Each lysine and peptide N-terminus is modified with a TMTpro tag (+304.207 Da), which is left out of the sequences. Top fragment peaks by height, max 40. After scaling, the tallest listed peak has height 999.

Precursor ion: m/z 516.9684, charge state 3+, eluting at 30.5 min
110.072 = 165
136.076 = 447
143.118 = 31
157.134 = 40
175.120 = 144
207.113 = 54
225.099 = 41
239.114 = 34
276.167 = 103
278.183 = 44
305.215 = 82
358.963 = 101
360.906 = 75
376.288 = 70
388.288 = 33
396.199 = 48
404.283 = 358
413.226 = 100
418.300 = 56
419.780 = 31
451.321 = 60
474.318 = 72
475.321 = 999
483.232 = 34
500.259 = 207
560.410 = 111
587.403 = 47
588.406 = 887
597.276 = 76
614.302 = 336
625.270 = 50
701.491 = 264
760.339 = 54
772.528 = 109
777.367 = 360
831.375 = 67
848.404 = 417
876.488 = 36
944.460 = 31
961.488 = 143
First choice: VAILAYNSHTR
Certainty: firm
Modified residues: only the fixed ones; Chemical formula: C63[13C]7H114N18[15N]2O19; Calculated monoisotopic mass: 1547.8745 Da; Mass error: +5.7 ppm; Share of listed intensity explained: 89%; Cleavages seen: 10 of 10; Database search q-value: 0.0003; Species: Mus musculus; Measured neutral mass: 1547.883 Da
Peak annotations:
175.120 y1+
276.167 y2+
413.226 y3+
500.259 y4+
614.302 y5+
777.367 y6+
848.404 y7+
961.488 y8+
404.283 b1+
475.321 b2+
588.406 b3+
701.491 b4+
772.528 b5+
396.199 y3-NH3+
483.232 y4-NH3+
597.276 y5-NH3+
760.339 y6-NH3+
831.375 y7-NH3+
944.460 y8-NH3+
376.288 a1+
560.410 a3+
225.099 int SH
239.114 int HT
110.072 imm. H
136.076 imm. Y
305.215 whole tag

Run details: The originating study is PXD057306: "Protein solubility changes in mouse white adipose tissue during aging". The sample is from Mus musculus. Sample conditions: run type: fraction series; material: white adipose tissue; fraction: basic pH reverse phase fraction 40. Digestion was done with trypsin. Tandem mass spectra were obtained on Q Exactive HF by means of HCD fragmentation.